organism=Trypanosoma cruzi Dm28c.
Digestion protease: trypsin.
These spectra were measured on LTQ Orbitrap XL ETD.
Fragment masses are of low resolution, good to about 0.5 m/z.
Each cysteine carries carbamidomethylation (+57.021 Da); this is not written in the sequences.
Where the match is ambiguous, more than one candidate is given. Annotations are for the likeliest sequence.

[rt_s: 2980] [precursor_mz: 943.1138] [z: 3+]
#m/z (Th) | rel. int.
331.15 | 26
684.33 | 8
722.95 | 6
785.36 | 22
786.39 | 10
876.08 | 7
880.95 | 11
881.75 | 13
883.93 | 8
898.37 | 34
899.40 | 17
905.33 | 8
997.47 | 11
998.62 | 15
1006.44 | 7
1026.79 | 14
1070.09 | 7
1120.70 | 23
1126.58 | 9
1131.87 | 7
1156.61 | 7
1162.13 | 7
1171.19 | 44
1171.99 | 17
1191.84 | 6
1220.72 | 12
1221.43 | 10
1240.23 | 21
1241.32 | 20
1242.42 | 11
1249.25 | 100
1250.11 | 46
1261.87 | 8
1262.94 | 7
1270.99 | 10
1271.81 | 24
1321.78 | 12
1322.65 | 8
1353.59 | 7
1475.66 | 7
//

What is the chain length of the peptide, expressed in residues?
26 amino acid residues.

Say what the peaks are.
1249.25: b23(2+)
1171.19: y21(2+)
898.37: y8
331.15: y3
1120.70: y20(2+)
785.36: y7
1240.23: b23-H2O(2+)
899.40: y8 13C
1026.79: y18(2+)
881.75: y24(3+)
1321.78: y24(2+)
1220.72: y22(2+)
997.47: y9
786.39: y7 13C
1270.99: y23(2+)
1126.58: y10
684.33: y6
905.33: y25(3+)
1162.13: y21-H2O(2+)
1070.09: y19(2+)
1475.66: y13
1131.87: b21-H2O(2+)
1191.84: b22(2+)

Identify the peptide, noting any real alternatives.
NATTVTTSGKDEFSFDEVITHTDPSK (confidence 0.99)

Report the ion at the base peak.
Peak at m/z 1249.25, assigned b23(2+): the first 23 residues (NATTVTTSGKDEFSFDEVITHTD), charge 2+.

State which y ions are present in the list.
y3, y6, y7, y8, y9, y10, y13, y18, y19, y20, y21, y22, y23, y24 and y25.